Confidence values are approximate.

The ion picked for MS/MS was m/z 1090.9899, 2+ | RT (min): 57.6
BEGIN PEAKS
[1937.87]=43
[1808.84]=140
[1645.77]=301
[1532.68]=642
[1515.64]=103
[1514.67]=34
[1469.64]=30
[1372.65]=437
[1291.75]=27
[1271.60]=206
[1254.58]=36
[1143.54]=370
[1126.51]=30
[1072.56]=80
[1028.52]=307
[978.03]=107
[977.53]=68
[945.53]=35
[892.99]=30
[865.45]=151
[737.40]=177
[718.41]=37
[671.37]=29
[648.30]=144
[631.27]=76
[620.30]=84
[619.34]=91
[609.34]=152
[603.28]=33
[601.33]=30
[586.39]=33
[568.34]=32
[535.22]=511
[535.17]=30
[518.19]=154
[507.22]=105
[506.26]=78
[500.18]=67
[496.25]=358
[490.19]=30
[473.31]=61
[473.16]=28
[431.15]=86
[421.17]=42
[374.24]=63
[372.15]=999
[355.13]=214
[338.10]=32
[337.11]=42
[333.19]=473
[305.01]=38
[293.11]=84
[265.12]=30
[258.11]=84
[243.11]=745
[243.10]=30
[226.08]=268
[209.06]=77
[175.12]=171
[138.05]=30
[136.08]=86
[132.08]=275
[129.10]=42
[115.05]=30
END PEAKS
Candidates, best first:
1) NQEYIC[+57.0215]TQDYQQLYGTR selected as M+1	strong
Mods: carbamidomethylation on C6; Chemical formula: C93H138N26O33S; Calculated mass: 2178.9640 Da; Intensity explained: 81%; Bond coverage: 14 of 16; Source protein: Actin-binding LIM protein 3 (ABLIM3, O94929); Position in protein: 65-81; Measured neutral mass: 2179.965 Da (M+1 peak)
Peak assignments:
BEGIN PEAKS
[1937.87]=43 <y15>
[1808.84]=140 <y14>
[1645.77]=301 <y13>
[1532.68]=642 <y12>
[1515.64]=103 <y12-NH3>
[1514.67]=34 <y12-H2O>
[1469.64]=30 <n/a>
[1372.65]=437 <y11>
[1291.75]=27 <n/a>
[1271.60]=206 <y10>
[1254.58]=36 <y10-NH3>
[1143.54]=370 <y9>
[1126.51]=30 <y9-NH3>
[1072.56]=80 <n/a>
[1028.52]=307 <y8>
[978.03]=107 <n/a>
[977.53]=68 <n/a>
[945.53]=35 <n/a>
[892.99]=30 <n/a>
[865.45]=151 <y7>
[737.40]=177 <y6>
[718.41]=37 <n/a>
[671.37]=29 <n/a>
[648.30]=144 <b5>
[631.27]=76 <b5-NH3>
[620.30]=84 <n/a>
[619.34]=91 <n/a>
[609.34]=152 <y5>
[603.28]=33 <n/a>
[601.33]=30 <n/a>
[586.39]=33 <n/a>
[568.34]=32 <n/a>
[535.22]=511 <b4>
[535.17]=30 <n/a>
[518.19]=154 <b4-NH3>
[507.22]=105 <a4>
[506.26]=78 <n/a>
[500.18]=67 <n/a>
[496.25]=358 <y4>
[490.19]=30 <n/a>
[473.31]=61 <n/a>
[473.16]=28 <n/a>
[431.15]=86 <n/a>
[421.17]=42 <internal QEY>
[374.24]=63 <n/a>
[372.15]=999 <b3>
[355.13]=214 <b3-NH3>
[338.10]=32 <n/a>
[337.11]=42 <n/a>
[333.19]=473 <y3>
[305.01]=38 <n/a>
[293.11]=84 <internal EY>
[265.12]=30 <internal EY-CO>
[258.11]=84 <internal QE>
[243.11]=745 <b2>
[243.10]=30 <n/a>
[226.08]=268 <b2-NH3>
[209.06]=77 <n/a>
[175.12]=171 <y1>
[138.05]=30 <n/a>
[136.08]=86 <imm. Y>
[132.08]=275 <n/a>
[129.10]=42 <n/a>
[115.05]=30 <n/a>
END PEAKS

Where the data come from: Source species: Homo sapiens. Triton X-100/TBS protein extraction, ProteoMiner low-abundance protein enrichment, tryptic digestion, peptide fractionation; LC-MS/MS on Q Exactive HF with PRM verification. For digestion, trypsin was used. Dissociation method: HCD.